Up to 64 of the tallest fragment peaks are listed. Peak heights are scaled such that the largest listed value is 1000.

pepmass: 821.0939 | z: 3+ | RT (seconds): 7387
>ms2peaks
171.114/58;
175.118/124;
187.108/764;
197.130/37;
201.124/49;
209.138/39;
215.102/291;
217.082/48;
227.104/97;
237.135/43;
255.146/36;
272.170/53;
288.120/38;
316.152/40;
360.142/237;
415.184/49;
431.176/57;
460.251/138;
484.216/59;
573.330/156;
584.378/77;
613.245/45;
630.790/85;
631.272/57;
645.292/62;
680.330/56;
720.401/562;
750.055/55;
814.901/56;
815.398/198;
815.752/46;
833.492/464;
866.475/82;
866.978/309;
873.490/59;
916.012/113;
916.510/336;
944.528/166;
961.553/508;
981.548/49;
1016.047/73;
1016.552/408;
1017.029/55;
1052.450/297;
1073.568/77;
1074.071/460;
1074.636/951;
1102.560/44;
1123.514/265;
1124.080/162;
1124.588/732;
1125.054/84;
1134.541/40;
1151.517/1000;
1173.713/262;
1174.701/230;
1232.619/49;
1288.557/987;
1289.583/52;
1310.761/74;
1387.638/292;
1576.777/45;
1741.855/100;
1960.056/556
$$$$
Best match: no confident match
Measured neutral mass: 2460.260 Da

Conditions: The sample was taken from Sordaria macrospora. Digested with trypsin.